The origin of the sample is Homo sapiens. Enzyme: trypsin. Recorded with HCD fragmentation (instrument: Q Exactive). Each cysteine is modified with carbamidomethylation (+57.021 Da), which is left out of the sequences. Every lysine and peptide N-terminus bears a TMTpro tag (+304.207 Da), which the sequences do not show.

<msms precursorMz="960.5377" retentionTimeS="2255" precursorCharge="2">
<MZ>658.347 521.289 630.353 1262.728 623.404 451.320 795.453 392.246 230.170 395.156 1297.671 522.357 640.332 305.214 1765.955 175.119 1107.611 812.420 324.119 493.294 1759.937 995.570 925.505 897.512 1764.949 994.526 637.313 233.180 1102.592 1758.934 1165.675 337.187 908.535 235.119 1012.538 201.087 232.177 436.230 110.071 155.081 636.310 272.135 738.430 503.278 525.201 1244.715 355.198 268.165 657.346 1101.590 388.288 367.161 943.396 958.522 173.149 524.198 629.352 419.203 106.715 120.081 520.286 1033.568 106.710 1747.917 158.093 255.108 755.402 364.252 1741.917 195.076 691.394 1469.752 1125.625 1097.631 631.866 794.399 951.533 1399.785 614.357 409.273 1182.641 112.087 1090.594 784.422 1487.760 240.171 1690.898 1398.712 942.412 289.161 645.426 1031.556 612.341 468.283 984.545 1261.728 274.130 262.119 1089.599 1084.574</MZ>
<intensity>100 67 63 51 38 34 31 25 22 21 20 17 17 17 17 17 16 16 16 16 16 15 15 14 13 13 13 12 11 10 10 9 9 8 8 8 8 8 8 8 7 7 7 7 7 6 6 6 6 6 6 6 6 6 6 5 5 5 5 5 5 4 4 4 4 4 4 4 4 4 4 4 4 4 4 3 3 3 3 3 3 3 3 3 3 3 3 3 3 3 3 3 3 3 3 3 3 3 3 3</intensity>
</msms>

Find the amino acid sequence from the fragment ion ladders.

Precursor record: m/z 960.5377 | charge 2+ | neutral mass 1919.061 Da.

y ladder, read from the C-terminal end, beginning with water plus a proton (19.018):
y1 451.320: +432.302 = K(+304.21)
y2 522.357: +71.037 = A
y3 623.404: +101.047 = T
y4 738.430: +115.026 = D
y5 795.453: +57.023 = G
y6 908.535: +113.082 = L/I
y7 995.570: +87.035 = S
y9 1165.675: +170.105 = a gap that fits A + V, or G + L/I (order open)
y10 1262.728: +97.053 = P
y11 1399.785: +137.057 = H
Gap from the last y ion to MH+: 520.28 = a gap that fits D + T, or E + S, after taking off the terminal +304.21 (order open)

b series read N-terminus first; origin at a proton (1.007):
b1 392.246: +391.239 = S with the terminal +304.21
b2 521.289: +129.043 = E
b3 658.347: +137.058 = H
b4 755.402: +97.055 = P
b5 812.420: +57.018 = G
b6 925.505: +113.085 = L/I
b7 1012.538: +87.033 = S
b8 1125.625: +113.087 = L/I
b9 1182.641: +57.016 = G
b10 1297.671: +115.030 = D
b11 1398.712: +101.041 = T
b12 1469.752: +71.040 = A
The last b ion falls 432.31 short of MH+ minus water, which corresponds to K(+304.21)

The peptide in the match is SEHPGLSIGDTAK, at 1919.061 Da by calculation. These steps cannot tell L from I.

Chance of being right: 0.99
Peak annotations: 451.32 y1, 522.36 y2, 623.40 y3, 738.43 y4, 795.45 y5, 908.54 y6, 995.57 y7, 1165.68 y9, 1262.73 y10, 631.87 y10²⁺, 1399.79 y11, 392.25 b1, 521.29 b2, 658.35 b3, 755.40 b4, 812.42 b5, 925.51 b6, 1012.54 b7, 1125.63 b8, 1182.64 b9, 1297.67 b10, 1398.71 b11, 1469.75 b12, 1244.72 y10-H2O, 691.39 y11-H2O²⁺, 503.28 b2-H2O, 640.33 b3-H2O, 994.53 b7-H2O, 1107.61 b8-H2O, 364.25 a1, 493.29 a2, 630.35 a3, 784.42 a5, 897.51 a6, 984.55 a7, 1097.63 a8, 951.53 prec-H2O²⁺, 155.08 int(PG), 235.12 int(HP), 268.17 int(PGL), 355.20 int(PGLS), 468.28 int(PGLSI), 110.07 immonium H, 305.21 whole tag